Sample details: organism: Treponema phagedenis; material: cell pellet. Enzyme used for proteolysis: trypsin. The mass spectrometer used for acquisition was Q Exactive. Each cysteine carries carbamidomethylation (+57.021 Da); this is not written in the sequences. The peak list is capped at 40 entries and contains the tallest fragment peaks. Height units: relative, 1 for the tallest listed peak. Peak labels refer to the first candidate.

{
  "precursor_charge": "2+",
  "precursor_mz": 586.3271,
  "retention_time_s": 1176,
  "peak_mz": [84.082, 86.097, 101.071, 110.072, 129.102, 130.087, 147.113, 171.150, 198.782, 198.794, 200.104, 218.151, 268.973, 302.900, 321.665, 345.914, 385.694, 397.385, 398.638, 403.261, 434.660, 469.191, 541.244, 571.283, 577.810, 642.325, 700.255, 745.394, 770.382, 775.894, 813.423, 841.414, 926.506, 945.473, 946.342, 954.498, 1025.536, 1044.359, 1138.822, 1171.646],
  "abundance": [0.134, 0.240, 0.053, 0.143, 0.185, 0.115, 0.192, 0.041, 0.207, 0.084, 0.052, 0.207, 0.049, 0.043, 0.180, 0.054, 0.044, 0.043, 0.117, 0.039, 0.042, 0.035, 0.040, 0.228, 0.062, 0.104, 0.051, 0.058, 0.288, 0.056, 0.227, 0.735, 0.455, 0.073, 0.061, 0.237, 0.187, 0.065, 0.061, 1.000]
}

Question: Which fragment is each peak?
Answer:
  147.113 y1 +K
  218.151 y2 +A
  571.283 b5
  642.325 b6 +A
  321.665 b6^2
  770.382 b7 +Q
  385.694 b7^2
  841.414 b8 +A
  954.498 b9 +L
  1025.536 b10 +A
  129.102 y1-H2O
  130.087 y1-NH3
  813.423 a8
  926.506 a9
  577.810 prec-NH3^2
  1171.646 prec
  200.104 internal AQ
  84.082 immonium K-NH3
  86.097 immonium L/I
  101.071 immonium Q

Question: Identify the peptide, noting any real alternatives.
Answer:
- RSPTEAQALAK, 0.99

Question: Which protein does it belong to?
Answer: Recombination protein RecR (recR, A0A0B7GYQ1, Treponema phagedenis), residues 32 to 42.